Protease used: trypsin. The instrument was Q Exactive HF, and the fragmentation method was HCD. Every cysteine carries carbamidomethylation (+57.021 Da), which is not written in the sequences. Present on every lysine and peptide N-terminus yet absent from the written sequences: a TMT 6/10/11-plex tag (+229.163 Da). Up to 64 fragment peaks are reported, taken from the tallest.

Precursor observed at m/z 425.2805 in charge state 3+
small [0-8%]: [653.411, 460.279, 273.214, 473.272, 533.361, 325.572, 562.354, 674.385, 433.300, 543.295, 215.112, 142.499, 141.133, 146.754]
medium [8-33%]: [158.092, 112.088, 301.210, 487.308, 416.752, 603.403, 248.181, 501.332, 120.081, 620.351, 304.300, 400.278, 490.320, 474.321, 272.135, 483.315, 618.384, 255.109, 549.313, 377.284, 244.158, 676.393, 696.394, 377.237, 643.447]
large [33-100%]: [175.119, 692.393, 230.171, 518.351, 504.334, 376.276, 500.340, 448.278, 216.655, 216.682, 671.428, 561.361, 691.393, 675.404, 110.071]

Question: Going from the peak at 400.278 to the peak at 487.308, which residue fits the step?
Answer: Delta = 87.030; match: serine (S) (residue mass 87.032).

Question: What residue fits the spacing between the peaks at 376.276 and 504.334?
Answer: Subtraction gives 128.058, which matches the residue mass of glutamine (Q) (128.059).

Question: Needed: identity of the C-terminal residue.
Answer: K = lysine.

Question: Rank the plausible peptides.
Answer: AVSAIVQK (prob. 99%)

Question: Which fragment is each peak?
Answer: y1 (376.276), y2 (504.334), y3 (603.403), b1 (301.210), b2 (400.278), b3 (487.308), b5 (671.428), y2-NH3^2 (244.158), a1 (273.214), whole tag (230.171)

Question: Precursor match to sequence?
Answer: Taking 425.2796 as the calculated m/z, the error equals +2.0 ppm.

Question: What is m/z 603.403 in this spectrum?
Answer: At m/z 603.403 the ion is y3, which denotes the last 3 residues (VQK), charge 1+.

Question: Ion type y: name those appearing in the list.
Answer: y1, y2 and y3.

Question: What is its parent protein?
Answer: NOVA alternative splicing regulator 2 (Nova2, F1M4H5), residues 256 to 263; it is shared, with other genes numbering 1.